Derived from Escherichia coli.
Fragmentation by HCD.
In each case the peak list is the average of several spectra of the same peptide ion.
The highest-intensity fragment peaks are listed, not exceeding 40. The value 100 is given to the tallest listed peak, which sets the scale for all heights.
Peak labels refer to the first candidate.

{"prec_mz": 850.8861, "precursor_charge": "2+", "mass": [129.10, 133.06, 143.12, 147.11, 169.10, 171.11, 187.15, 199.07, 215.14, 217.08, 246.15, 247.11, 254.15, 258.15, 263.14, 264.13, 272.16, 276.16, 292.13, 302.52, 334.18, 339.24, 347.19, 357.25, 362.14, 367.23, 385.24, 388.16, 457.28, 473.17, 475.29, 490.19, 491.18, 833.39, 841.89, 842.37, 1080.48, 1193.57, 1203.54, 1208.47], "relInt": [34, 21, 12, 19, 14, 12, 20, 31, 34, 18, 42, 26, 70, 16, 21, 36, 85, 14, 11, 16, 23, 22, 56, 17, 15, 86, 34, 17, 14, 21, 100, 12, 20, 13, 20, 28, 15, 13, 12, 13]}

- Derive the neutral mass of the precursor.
  In daltons, 1699.758, from (m/z − 1.00728) × 2.

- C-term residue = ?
  K = lysine.

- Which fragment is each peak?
  475.29 (y4), 347.19 (y3), 264.13 (a2), 129.10 (y1-H2O), 842.37 (parent-NH3^2+), 491.18 (b4-NH3), 841.89 (parent-H2O^2+), 147.11 (y1), 258.15 (y2-H2O), 362.14 (b3-NH3), 1080.48 (y8), 457.28 (y4-H2O), 276.16 (y2), 1208.47 (b9-H2O), 1193.57 (y9), 490.19 (b4-H2O), 292.13 (b2)

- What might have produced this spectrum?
  QYSELEEEW(+31.99)KAEK
How sure: confident

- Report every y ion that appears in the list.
  y1, y2, y3, y4, y8 and y9.